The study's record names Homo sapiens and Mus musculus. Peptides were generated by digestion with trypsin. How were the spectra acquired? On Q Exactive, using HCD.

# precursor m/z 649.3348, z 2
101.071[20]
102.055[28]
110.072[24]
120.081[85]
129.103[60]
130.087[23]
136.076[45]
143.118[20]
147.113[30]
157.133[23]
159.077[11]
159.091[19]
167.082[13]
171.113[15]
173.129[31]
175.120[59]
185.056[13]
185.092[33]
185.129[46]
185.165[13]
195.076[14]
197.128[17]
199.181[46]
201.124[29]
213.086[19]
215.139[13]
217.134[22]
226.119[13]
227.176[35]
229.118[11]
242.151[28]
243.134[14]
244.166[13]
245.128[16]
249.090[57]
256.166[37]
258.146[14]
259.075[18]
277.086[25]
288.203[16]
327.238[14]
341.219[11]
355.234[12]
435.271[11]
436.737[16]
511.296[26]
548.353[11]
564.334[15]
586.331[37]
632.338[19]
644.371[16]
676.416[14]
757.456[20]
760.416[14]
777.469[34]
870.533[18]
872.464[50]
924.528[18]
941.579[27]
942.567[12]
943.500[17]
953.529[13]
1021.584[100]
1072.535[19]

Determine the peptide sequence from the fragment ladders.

Given a precursor m/z of 649.3348 and a charge of 2+, the neutral mass equals 1296.655 Da.

Starting from water plus a proton (19.018), the y series reads from the C-terminus:
y1 175.120: +156.102 = R
y2 288.203: +113.083 = L/I
y3 435.271: +147.068 = F
y4 548.353: +113.082 = L/I
y5 676.416: +128.063 = Q
y6 777.469: +101.053 = T
y7 924.528: +147.059 = F
y8 1021.584: +97.056 = P
What is left from the last y ion to MH+: 276.08 = a gap that could be E + M(+15.99)

Combined: {276.08}PFTQLFLR. These steps give only the mass of each gap. Any L could be I.

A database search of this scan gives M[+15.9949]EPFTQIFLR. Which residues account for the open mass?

276.08: M[+15.9949]E, 276.078 by calculation
Total: 1296.654 Da calculated, 1296.655 Da from the precursor.

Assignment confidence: 99%
What each peak is: y8 1021.58, immonium F 120.08, y1 175.12, a2 249.09, y6 777.47, immonium E 102.06, y8²⁺ 511.30, b2 277.09, immonium Q 101.07, b2-CH4SO 213.09, b2-H2O 259.08, y7 924.53, y2 288.20, y5 676.42, y3 435.27, y4 548.35
Looks chimeric with: LAAVALINAAIQK (2+), giving y1 147.11, b2 185.13, b3 256.17, b4 355.23, y6 644.37, y7 757.46, y9 941.58